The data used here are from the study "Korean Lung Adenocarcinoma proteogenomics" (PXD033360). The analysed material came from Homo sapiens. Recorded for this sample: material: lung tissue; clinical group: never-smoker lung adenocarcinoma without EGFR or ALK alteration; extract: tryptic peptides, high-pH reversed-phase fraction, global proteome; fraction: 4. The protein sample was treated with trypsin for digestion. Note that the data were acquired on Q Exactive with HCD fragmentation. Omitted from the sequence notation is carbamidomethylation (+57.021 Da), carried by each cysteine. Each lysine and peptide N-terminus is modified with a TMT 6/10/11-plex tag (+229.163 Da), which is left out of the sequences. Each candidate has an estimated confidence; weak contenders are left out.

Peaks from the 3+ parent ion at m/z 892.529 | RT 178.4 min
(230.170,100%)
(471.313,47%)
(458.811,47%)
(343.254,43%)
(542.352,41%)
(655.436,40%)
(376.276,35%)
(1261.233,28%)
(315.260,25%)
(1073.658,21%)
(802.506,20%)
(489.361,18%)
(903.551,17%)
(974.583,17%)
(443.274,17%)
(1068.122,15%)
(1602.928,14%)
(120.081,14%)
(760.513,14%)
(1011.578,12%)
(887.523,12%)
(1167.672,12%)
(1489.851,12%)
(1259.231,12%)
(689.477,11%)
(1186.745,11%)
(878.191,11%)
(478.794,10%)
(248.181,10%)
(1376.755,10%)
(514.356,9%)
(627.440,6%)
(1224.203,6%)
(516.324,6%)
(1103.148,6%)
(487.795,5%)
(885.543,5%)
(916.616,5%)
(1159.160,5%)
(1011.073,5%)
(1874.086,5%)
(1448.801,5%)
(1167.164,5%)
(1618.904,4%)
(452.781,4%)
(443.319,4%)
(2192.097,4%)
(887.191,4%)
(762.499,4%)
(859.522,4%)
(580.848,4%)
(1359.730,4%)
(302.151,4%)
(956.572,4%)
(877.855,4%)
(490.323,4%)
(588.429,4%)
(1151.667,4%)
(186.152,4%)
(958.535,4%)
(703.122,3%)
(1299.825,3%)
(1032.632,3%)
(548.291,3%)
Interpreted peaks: y(1) 376.28 | y(2) 489.36 | y(3) 588.43 | y(4) 689.48 | y(5) 760.51 | y(6) 916.62 | y(6) 2+ 458.81 | y(7) 2+ 516.32 | y(8) 2+ 580.85 | y(10) 1376.76 | y(11) 1489.85 | y(12) 1602.93 | y(15) 1874.09 | y(16) 2+ 1011.07 | y(18) 2+ 1103.15 | y(19) 2+ 1167.16 | b(1) 343.25 | b(2) 471.31 | b(3) 542.35 | b(4) 655.44 | b(5) 802.51 | b(6) 903.55 | b(7) 974.58 | b(8) 1073.66 | b(9) 1186.75 | b(10) 1299.83 | b(15) 2+ 958.54 | y(10)-NH3 1359.73 | b(6)-H2O 885.54 | b(7)-H2O 956.57 | a(1) 315.26 | a(2) 443.32 | a(3) 514.36 | a(4) 627.44 | imm F 120.08 | cleaved tag 230.17 | y(19) 2+ isotope 1167.67
Peptide call: LQALFTAVLLSEEDRATVLK (very high)
Mods: only the fixed ones | Formula: C116[13C]8H209N27[15N]2O35 | Calculated monoisotopic mass: 2674.5675 Da | Matched intensity: 76% | Protein: DNA-directed RNA polymerase, mitochondrial (POLRMT, O00411) | Organism: Homo sapiens | Observed mass: 2674.565 Da | Residues whose order the peaks leave open: S11-E12